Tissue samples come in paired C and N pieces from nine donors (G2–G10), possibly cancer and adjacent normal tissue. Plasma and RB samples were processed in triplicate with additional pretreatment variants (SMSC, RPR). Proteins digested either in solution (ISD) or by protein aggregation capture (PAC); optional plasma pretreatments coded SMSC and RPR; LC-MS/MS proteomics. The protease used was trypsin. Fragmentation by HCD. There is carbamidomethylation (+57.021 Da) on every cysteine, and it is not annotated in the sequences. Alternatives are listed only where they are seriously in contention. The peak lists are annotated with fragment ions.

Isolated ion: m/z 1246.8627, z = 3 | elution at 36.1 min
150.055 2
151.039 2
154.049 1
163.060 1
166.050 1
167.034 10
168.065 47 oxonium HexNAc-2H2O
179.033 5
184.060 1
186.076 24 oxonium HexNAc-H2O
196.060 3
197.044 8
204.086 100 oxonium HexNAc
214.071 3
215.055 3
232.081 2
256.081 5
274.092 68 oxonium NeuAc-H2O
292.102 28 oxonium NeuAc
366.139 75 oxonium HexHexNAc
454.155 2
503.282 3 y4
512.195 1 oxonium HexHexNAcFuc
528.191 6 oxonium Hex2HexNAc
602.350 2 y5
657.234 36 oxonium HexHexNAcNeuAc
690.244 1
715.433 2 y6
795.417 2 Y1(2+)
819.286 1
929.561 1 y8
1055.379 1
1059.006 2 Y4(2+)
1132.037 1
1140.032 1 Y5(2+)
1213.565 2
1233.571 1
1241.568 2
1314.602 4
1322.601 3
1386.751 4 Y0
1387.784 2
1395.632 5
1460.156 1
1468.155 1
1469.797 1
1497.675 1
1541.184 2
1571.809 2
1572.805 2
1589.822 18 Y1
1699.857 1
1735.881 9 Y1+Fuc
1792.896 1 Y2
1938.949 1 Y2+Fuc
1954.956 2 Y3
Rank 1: EVN(+2350.83)DTLLVNELK selected as M+1
Match probability: 90%
Elemental formula: C150H249N21O87; Backbone bonds with an ion: 4 of 11; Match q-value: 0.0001; Neutral mass: 3737.566 Da (M+1 peak); Order not shown by the fragments: E1-D4, T5-L6, N9-K12